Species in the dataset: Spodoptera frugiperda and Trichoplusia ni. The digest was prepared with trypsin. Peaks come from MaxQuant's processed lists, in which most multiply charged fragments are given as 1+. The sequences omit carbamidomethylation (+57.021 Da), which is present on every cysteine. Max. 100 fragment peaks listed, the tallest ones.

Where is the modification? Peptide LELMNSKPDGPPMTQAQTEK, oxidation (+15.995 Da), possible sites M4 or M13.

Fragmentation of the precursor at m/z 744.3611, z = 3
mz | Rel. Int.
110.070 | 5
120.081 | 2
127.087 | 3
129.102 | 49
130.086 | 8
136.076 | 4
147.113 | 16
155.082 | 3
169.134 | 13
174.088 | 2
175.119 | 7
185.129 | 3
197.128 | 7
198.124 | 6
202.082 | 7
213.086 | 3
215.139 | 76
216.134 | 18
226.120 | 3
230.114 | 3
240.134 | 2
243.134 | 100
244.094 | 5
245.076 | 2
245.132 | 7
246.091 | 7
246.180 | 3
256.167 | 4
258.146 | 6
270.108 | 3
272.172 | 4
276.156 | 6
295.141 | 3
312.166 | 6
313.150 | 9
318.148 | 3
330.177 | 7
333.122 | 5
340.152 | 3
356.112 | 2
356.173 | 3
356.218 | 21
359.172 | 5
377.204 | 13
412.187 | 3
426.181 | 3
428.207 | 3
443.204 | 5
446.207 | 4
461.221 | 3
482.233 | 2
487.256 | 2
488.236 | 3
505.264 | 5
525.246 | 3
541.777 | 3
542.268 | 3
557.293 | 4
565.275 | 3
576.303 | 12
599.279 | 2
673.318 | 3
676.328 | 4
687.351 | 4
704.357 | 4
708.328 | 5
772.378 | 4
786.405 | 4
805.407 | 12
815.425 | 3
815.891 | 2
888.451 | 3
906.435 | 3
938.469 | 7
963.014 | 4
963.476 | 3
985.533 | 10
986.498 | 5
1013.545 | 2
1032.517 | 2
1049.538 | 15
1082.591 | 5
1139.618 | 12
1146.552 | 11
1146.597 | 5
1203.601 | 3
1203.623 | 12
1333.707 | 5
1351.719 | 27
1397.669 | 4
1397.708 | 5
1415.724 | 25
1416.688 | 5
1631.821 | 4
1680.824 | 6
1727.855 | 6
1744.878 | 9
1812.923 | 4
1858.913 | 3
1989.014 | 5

The modification resides on M13; written in full, LELMNSKPDGPPM(ox)TQAQTEK. Supporting ion data: y13²⁺ at 708.328, y14²⁺ at 772.378 and y10 at 1146.552. Fit: M13, not M4.

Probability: 0.99
Peaks accounted for: y1-H2O = 129.102 | y1-NH3 = 130.086 | y1 = 147.113 | a2 = 215.139 | b2 = 243.134 | y2-H2O = 258.146 | int(PDG) = 270.108 | y2 = 276.156 | int(NSK-H2O) = 312.166 | int(NSK) = 330.177 | int(MNS) = 333.122 | b3 = 356.218 | y3 = 377.204 | int(LMNS) = 446.207 | int(MNSK) = 461.221 | b4 = 487.256 | y4-NH3 = 488.236 | y4 = 505.264 | y9²⁺ = 525.246 | y5 = 576.303 | y13-CH4SO²⁺ = 676.328 | y6 = 704.357 | y13²⁺ = 708.328 | y14²⁺ = 772.378 | y7 = 805.407 | y15²⁺ = 815.891 | y10 = 1146.552 | y16-CH4SO = 1680.824